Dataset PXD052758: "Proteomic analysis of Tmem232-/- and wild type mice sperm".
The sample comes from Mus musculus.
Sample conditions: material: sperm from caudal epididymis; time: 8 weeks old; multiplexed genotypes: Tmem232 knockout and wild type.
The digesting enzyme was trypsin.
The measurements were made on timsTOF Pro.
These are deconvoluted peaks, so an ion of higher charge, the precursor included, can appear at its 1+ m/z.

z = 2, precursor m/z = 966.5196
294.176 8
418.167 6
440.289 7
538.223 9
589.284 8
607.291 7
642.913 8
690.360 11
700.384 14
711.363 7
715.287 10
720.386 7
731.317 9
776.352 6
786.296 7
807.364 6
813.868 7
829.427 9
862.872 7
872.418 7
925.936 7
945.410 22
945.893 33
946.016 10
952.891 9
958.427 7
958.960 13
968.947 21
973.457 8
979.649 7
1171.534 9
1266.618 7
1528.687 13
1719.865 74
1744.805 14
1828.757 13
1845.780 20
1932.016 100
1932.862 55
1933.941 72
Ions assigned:
y6 700.384
b6 720.386
y8 872.418
y15 1719.865
precursor 1932.016
Best hit: IVPHIC[Carbamidomethyl]NLLGDPNSQVR
Reliability: highly likely, 90%
PTMs: carbamidomethylation on C6
Chemical formula: C83H138N26O25S
Calculated mass: 1931.0047 Da
Explained intensity: 30%
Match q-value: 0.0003